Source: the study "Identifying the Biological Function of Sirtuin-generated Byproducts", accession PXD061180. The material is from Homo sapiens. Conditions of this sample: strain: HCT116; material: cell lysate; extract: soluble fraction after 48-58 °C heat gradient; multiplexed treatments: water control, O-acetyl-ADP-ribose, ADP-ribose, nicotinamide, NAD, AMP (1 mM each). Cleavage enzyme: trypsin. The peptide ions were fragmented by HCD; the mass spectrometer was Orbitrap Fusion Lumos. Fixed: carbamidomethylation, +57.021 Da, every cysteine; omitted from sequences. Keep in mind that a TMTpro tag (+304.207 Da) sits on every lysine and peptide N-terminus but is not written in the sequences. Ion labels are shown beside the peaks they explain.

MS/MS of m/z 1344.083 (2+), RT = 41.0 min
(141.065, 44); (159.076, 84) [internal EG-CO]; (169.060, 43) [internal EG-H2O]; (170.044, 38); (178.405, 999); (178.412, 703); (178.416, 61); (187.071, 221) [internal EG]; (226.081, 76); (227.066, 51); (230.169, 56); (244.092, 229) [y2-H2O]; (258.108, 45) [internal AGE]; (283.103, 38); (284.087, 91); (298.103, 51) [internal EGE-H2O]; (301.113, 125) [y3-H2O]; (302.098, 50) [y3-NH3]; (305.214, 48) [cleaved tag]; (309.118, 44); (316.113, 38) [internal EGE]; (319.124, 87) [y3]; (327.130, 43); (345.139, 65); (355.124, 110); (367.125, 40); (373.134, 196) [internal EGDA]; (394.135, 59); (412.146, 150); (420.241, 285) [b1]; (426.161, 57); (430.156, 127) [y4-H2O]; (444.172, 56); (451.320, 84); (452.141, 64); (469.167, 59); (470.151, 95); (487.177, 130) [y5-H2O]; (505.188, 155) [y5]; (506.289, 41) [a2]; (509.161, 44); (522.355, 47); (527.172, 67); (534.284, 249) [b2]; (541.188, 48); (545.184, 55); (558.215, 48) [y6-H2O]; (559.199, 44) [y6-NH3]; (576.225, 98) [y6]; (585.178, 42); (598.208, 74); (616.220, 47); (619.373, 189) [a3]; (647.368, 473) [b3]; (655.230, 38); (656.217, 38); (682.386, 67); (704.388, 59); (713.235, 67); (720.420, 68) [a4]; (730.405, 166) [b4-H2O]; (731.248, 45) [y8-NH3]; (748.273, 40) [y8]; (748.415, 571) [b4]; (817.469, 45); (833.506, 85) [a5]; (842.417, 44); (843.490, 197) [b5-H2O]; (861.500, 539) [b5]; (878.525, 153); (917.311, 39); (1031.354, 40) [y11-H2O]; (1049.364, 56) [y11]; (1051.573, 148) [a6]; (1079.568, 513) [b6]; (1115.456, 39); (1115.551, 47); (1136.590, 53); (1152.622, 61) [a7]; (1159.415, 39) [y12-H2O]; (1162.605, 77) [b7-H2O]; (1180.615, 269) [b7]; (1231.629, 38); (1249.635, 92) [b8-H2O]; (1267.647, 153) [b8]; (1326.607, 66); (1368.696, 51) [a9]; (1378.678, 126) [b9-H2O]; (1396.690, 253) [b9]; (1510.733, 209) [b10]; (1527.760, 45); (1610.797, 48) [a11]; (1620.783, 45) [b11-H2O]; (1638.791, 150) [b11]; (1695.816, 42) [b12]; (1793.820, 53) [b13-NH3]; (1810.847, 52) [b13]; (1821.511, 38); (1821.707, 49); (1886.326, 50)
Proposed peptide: DNLTLW[Dioxidation]TSENQGDEGDAGEGEN [fairly high, 90%]
PTMs: dioxidation on W6
Calculated mass: 2686.1439 Da
Matched intensity: 62%
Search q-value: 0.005
Source protein: 14-3-3 protein beta/alpha (YWHAB, P31946)
Residues: 225-246
Taxon: Homo sapiens
Order not fixed by the main ion series: G15-D16, G18-E19, G20-N22